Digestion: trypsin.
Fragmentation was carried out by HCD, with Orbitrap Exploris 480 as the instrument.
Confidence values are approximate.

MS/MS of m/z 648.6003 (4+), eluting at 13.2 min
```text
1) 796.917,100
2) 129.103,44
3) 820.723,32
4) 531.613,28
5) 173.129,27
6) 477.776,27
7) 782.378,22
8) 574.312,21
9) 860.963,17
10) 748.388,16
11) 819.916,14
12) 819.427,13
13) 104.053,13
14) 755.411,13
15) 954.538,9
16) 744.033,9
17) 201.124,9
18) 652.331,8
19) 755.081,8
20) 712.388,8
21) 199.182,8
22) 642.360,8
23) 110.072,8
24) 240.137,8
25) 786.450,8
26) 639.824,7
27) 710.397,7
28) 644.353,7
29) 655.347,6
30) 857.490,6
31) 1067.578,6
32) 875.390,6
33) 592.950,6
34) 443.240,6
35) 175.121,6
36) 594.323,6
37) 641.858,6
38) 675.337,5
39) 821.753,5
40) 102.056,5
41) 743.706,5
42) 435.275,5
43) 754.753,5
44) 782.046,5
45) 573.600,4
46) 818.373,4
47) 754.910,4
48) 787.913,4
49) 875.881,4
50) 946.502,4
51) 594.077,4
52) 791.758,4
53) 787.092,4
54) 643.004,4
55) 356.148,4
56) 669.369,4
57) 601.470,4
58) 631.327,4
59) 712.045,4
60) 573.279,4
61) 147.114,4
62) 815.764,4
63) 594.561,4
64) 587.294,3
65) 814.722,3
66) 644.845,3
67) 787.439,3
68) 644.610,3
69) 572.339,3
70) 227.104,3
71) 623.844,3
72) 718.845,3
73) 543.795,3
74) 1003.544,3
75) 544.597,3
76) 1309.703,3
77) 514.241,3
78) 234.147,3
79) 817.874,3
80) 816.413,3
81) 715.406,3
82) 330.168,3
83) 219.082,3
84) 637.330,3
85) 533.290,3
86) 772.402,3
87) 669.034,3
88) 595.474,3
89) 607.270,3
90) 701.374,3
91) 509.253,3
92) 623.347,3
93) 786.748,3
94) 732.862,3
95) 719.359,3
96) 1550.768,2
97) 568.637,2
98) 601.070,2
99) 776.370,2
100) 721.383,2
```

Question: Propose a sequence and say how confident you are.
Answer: TVEKEITERPVPEEPAAERPVSK
Confidence in the match: very strong, 99%
Not ruled out: none

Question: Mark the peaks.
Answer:
Imm-E: 102.056
y1-H2O: 129.103
y1: 147.114
a2: 173.129
b2: 201.124
y2: 234.147
PAA internal: 240.137
b3: 330.168
PEE internal: 356.148
y9 2+: 477.776
y10-H2O 2+: 533.290
b9 2+: 543.795
b5: 587.294
y17 3+: 631.327
b11 2+: 641.858
b11 2+ isotope: 642.360
precursor-NH3 4+: 644.353
precursor-NH3 4+ isotope: 644.610
y12 2+: 655.347
y18 3+: 669.034
y18 3+ isotope: 669.369
y19 3+: 712.045
y6: 715.406
b19 3+: 721.383
y20 3+: 754.753
b13 2+: 754.910
y20 3+ isotope: 755.081
y20 3+ 2nd isotope: 755.411
y7: 786.450
b21 3+: 786.748
b22 3+: 815.764
b14 2+: 819.427
y8: 857.490
y17 2+: 946.502
y9: 954.538
y19 2+: 1067.578
y12: 1309.703

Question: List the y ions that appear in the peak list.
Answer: y1, y2, y6, y7, y8, y9, y12, y17, y18, y19 and y20.

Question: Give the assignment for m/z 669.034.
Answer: The peak at m/z 669.034 belongs to y18 3+, i.e. the last 18 residues (ITERPVPEEPAAERPVSK), charge 3+.

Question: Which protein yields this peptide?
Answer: RCC1 domain-containing protein, alpha-tubulin suppressor (DEACI_2872, A0A8S0W970), residues 27 to 49.

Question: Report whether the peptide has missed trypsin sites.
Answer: 1, located after K4.